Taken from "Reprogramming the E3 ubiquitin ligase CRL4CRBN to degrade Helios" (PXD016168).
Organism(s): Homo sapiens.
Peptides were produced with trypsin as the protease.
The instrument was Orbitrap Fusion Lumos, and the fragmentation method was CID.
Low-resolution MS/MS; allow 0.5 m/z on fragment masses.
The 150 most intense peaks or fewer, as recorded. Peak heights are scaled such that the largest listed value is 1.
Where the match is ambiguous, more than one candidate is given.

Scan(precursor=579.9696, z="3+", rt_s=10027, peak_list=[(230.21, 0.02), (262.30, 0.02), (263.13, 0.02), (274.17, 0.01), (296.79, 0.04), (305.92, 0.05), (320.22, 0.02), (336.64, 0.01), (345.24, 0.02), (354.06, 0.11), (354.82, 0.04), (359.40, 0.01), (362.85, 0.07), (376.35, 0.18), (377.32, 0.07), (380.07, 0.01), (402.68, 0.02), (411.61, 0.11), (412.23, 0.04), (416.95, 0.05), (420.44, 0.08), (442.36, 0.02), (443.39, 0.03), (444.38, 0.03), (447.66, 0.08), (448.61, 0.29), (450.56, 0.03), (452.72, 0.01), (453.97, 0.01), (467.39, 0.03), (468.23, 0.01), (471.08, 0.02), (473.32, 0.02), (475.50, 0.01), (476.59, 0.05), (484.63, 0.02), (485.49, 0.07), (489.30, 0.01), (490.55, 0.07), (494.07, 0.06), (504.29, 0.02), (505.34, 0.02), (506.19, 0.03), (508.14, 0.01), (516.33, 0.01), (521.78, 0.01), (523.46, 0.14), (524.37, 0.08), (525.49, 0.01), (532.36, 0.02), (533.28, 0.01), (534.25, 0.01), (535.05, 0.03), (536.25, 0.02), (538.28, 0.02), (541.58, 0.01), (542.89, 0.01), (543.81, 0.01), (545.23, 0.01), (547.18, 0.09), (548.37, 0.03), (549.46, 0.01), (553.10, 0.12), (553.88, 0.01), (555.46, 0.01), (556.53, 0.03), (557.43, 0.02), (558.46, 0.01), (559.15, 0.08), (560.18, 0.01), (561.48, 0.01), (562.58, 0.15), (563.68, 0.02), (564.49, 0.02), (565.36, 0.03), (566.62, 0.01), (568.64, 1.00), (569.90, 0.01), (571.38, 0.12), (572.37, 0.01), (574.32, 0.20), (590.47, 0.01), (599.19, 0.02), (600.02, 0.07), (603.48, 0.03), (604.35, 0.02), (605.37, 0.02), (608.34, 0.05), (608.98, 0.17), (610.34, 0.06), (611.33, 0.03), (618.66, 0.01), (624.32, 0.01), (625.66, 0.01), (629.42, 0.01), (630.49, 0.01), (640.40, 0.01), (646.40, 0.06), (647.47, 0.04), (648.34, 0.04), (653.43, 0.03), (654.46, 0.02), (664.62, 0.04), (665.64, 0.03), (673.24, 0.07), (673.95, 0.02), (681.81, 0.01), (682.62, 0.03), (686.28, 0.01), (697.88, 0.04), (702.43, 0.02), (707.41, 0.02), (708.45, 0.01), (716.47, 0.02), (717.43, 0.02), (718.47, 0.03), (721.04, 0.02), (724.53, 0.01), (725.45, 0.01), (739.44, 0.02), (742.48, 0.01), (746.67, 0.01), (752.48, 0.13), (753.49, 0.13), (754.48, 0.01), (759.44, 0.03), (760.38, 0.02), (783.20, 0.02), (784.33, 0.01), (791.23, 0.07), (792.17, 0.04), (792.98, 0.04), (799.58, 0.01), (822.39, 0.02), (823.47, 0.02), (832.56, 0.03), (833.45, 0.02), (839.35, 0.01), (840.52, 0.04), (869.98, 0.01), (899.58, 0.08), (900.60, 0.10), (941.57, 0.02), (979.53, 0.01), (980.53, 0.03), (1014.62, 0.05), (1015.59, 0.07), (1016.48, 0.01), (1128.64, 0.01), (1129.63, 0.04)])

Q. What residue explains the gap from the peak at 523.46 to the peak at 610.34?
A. That is a gap of 86.88, so it matches serine (S) (residue mass 87.03).

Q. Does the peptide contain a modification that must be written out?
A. Yes. Present: a TMT 6/10/11-plex tag on the N-terminus, oxidation on M9 and a TMT 6/10/11-plex tag on K10.

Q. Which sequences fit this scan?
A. [TMT6plex]-FFEVFDNSM[Oxidation]K[TMT6plex]
Est. probability: 99%

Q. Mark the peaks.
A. precursor-H2O+++ (574.32), y1 (376.35), y2 (523.46), b4 (752.48), b5 (899.58), y5++ (420.44), y3 (610.34), b6 (1014.62), b3 (653.43), y4-NH3 (707.41), y4-NH3 isotope (708.45)

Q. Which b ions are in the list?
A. b3, b4, b5 and b6.

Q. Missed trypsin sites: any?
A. There are none.